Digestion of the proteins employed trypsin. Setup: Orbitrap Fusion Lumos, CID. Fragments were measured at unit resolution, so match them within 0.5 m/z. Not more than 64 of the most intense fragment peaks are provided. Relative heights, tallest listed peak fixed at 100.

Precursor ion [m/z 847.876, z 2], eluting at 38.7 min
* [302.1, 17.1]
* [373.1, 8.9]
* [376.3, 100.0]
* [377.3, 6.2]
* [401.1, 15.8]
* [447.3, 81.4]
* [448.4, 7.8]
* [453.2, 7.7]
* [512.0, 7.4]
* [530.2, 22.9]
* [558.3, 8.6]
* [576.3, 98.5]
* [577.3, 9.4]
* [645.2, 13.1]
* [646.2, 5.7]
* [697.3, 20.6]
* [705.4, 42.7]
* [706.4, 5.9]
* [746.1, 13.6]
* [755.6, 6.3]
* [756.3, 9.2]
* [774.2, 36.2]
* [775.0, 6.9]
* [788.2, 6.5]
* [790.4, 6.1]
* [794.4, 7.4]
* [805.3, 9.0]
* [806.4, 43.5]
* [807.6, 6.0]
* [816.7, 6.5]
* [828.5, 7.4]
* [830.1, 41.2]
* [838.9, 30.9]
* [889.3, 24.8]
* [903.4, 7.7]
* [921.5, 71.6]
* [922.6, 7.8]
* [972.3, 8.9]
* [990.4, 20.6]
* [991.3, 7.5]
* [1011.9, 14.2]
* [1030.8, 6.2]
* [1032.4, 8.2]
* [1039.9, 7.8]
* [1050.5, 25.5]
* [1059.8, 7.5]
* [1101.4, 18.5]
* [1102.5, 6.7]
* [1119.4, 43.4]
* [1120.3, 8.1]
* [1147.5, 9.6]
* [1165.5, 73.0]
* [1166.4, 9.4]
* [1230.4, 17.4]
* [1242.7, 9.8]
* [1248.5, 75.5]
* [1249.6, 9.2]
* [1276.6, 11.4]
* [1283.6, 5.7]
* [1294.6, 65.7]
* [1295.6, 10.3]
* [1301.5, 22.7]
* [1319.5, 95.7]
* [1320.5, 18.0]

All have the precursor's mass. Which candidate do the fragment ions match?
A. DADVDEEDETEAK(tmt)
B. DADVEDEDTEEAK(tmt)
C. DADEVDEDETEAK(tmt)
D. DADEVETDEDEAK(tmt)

B; DADVEDEDTEEAK(tmt). Per candidate, the matched b and y ions number 17 for A, 21 for B, 17 for C and 11 for D.

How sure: 0.99
Annotation: 376.3 y1, 576.3 y3, 1319.5 b12, 447.3 y2, 1248.5 b11, 1165.5 y8, 921.5 y6, 1294.6 y9, 806.4 y5, 1119.4 b10, 705.4 y4, 774.2 b7, 838.9 parent-H2O++, 1050.5 y7, 889.3 b8, 530.2 b5, 1301.5 b12-H2O, 697.3 y10++, 990.4 b9, 1101.4 b10-H2O, 1320.5 b12 isotope, 1230.4 b11-H2O, 302.1 b3, 401.1 b4, 645.2 b6, 1276.6 y9-H2O, 1295.6 y9 isotope, 1147.5 y8-H2O, 1166.4 y8 isotope, 577.3 y3 isotope, 1249.6 b11 isotope, 756.3 b7-H2O, 373.1 a4, 972.3 b9-H2O, 558.3 y3-H2O, 1032.4 y7-H2O, 1120.3 b10 isotope, 448.4 y2 isotope, 922.6 y6 isotope, 903.4 y6-H2O, 991.3 b9 isotope, 1102.5 b10-H2O isotope, 377.3 y1 isotope, 790.4 y12++, 706.4 y4 isotope, 646.2 b6 isotope